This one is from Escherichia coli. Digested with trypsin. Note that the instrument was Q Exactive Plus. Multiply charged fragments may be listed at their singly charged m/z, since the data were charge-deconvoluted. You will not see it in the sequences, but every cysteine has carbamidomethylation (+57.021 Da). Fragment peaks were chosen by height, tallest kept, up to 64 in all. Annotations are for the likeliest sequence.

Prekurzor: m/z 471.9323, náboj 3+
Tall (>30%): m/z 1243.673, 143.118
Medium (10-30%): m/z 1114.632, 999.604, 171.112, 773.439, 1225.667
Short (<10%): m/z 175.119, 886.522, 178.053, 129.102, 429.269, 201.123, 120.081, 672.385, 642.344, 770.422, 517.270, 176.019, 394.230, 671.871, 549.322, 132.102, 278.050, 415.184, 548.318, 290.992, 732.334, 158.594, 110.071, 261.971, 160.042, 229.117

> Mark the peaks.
[(175.119, "y1"), (394.230, "y6++"), (886.522, "y7"), (999.604, "y8"), (1114.632, "y9"), (1243.673, "y10"), (671.871, "y11++"), (171.112, "b2"), (415.184, "b4"), (770.422, "y6-NH3"), (1225.667, "y10-H2O"), (143.118, "a2"), (201.123, "int(VE-CO)"), (229.117, "int(VE)")]

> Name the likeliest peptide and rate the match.
* AVEDLVNTQIRR	confident, 99%

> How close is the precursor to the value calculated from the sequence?
theoretical_mz=471.9318; error=+1.1 ppm.

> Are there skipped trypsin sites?
Yes, 1: after R11.

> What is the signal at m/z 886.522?
m/z 886.522 is labelled y7, which refers to the last 7 residues (VNTQIRR), charge 1+.

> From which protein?
Alanine--tRNA ligase (alaS, P00957), residues 611 to 622.